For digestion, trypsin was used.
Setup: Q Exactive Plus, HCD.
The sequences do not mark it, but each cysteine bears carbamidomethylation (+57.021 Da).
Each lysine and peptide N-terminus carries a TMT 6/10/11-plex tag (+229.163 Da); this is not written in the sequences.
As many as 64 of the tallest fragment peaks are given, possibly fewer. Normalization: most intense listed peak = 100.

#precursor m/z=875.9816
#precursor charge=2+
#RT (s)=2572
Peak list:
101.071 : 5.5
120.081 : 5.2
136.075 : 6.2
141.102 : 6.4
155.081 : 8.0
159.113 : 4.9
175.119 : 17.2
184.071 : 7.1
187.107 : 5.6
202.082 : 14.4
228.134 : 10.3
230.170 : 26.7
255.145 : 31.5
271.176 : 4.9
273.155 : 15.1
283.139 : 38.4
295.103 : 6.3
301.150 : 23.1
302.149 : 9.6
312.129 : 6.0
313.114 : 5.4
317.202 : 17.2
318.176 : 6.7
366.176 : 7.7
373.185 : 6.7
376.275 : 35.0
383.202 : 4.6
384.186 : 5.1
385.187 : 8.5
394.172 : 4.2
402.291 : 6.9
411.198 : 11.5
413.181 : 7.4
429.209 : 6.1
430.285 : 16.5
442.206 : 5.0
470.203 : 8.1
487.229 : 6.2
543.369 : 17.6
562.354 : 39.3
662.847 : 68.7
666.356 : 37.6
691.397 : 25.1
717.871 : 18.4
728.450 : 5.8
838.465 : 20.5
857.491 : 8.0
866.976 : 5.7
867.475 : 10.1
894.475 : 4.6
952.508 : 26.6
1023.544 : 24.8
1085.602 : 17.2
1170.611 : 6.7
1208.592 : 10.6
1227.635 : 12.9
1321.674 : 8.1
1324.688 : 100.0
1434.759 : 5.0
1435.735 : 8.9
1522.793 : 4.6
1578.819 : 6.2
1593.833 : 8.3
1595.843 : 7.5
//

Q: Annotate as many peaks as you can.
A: y1 at 175.119, y5 at 666.356, y7 at 894.475, y10 at 1208.592, y11 at 1321.674, y12 at 1434.759, b1 at 317.202, b2 at 430.285, b3 at 543.369, b5 at 728.450, b6 at 857.491, b8 at 1085.602, y2-17 at 271.176, a2 at 402.291, parent-18^2 at 866.976, imm(Q) at 101.071, imm(Y) at 136.075, cleaved tag at 230.170, parent-18^2 13C at 867.475

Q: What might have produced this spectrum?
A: SILGQELDSYQLR, probability 99%

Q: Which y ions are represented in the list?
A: y1, y5, y7, y10, y11 and y12.

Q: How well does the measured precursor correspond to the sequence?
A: The error is +1.3 ppm, given a calculated m/z of 875.9805.